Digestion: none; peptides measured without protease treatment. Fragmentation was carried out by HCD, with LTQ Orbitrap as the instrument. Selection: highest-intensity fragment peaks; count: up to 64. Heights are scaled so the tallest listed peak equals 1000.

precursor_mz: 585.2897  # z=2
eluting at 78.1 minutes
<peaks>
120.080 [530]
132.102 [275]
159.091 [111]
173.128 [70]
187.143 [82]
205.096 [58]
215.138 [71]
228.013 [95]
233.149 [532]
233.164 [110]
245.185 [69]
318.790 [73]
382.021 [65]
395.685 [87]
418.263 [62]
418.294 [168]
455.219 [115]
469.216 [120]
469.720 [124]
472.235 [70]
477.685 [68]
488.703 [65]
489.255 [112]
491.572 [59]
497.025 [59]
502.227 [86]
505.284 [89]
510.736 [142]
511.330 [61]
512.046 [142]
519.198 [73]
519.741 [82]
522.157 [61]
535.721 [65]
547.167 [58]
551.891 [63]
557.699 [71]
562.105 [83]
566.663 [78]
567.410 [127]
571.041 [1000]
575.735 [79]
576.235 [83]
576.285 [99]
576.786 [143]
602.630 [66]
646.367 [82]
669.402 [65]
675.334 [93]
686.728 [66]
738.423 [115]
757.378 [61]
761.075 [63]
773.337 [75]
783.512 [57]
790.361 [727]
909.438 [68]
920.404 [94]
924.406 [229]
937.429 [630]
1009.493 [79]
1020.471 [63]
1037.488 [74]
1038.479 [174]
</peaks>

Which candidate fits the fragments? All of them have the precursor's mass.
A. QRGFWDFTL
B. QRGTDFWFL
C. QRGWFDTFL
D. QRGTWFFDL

QRGFWDFTL, option A.

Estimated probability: 0.99
Marked peaks: 120.080: imm. F, 132.102: y1, 159.091: imm. W, 205.096: GF internal, 215.138: y2-18, 233.149: y2, 395.685: b6^2, 469.216: b7^2, 469.720: b7^2+i, 489.255: b4, 510.736: b8-18^2, 519.741: b8^2, 576.285: precursor-18^2, 675.334: b5, 773.337: b6-17, 790.361: b6, 909.438: a7, 920.404: b7-17, 937.429: b7, 1020.471: b8-18, 1038.479: b8